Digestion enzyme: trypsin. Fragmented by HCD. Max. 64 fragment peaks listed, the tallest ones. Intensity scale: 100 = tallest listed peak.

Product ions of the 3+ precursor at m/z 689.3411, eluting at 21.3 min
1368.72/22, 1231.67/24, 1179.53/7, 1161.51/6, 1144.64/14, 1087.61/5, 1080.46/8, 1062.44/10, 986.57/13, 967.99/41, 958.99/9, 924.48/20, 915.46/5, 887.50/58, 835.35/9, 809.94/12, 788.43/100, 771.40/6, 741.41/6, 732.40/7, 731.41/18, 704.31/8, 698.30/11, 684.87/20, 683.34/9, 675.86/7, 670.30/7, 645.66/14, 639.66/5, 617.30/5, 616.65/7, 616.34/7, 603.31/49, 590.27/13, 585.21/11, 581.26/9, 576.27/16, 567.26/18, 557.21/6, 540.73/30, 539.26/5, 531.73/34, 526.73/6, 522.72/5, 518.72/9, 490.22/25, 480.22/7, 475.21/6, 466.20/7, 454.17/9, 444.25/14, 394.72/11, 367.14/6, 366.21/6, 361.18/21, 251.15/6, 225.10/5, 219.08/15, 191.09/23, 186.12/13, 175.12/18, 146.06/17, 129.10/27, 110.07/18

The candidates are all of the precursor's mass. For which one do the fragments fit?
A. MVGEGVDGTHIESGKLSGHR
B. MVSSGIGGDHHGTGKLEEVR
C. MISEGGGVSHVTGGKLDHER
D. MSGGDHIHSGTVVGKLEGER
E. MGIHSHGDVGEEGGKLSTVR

D; MSGGDHIHSGTVVGKLEGER.

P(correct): 0.99
Matched peaks: 175.12 (y1); 361.18 (y3); 490.22 (y4); 603.31 (y5); 731.41 (y6); 366.21 (y6++); 788.43 (y7); 394.72 (y7++); 887.50 (y8); 444.25 (y8++); 986.57 (y9); 1087.61 (y10); 1144.64 (y11); 1231.67 (y12); 616.34 (y12++); 1368.72 (y13); 684.87 (y13++); 741.41 (y14++); 809.94 (y15++); 924.48 (y18++); 616.65 (y18+++); 967.99 (y19++); 645.66 (y19+++); 219.08 (b2); 585.21 (b6); 698.30 (b7); 835.35 (b8); 1080.46 (b11); 540.73 (b11++); 1179.53 (b12); 590.27 (b12++); 771.40 (y7-NH3); 675.86 (y13-H2O++); 732.40 (y14-H2O++); 915.46 (y18-H2O++); 958.99 (y19-H2O++); 1062.44 (b11-H2O); 531.73 (b11-H2O++); 1161.51 (b12-H2O); 581.26 (b12-H2O++); 191.09 (a2); 557.21 (a6); 670.30 (a7); 683.34 (prec-H2O+++); 186.12 (int GK); 225.10 (int HS); 251.15 (int HI); 367.14 (int GGDH); 110.07 (imm H)